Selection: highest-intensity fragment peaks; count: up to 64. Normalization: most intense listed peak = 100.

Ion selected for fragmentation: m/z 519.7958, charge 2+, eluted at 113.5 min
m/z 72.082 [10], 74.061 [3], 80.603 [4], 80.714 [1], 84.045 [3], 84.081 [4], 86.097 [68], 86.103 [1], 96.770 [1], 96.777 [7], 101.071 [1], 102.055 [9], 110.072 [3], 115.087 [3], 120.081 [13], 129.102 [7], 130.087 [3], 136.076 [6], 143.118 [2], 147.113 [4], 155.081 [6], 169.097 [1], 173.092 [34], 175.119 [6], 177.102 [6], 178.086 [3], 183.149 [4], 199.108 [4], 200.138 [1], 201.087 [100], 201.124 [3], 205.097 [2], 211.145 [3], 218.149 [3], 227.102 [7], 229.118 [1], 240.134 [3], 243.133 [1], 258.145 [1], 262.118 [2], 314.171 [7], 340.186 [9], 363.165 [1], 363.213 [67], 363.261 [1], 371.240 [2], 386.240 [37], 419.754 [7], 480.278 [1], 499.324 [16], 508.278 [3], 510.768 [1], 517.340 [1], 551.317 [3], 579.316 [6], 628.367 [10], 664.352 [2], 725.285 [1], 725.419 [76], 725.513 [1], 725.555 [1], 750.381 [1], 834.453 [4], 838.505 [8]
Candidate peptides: {"AELPELPAAK": 0.99}
Modified residues: none | Elemental formula: C47H79N11O15 | Theoretical neutral mass: 1037.5757 Da | Precursor error: +1.3 ppm | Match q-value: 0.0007
Fragment ions:
84.045: imm(E-H2O)
84.081: imm(K-NH3)
86.097: imm(L/I)
102.055: imm(E)
129.102: y1-H2O
130.087: y1-NH3
147.113: y1
169.097: internal-PA
173.092: a2
183.149: internal-LP-CO
199.108: internal-PE-CO
200.138: y2-H2O
201.087: b2
201.124: y2-NH3
211.145: internal-LP
218.149: y2
227.102: internal-PE
240.134: internal-PAA
243.133: internal-EL
314.171: b3
340.186: internal-ELP
363.213: y7(2+)
386.240: y4
419.754: y8(2+)
499.324: y5
508.278: internal-PELPA
579.316: internal-PELPAA
628.367: y6
725.419: y7
838.505: y8

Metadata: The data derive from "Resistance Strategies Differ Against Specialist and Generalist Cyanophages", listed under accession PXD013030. Conditions of this sample: organism: Synechococcus; treatment: cyanophage infection. Digested with trypsin. Peptides were fragmented with HCD and the spectra were recorded on Q Exactive.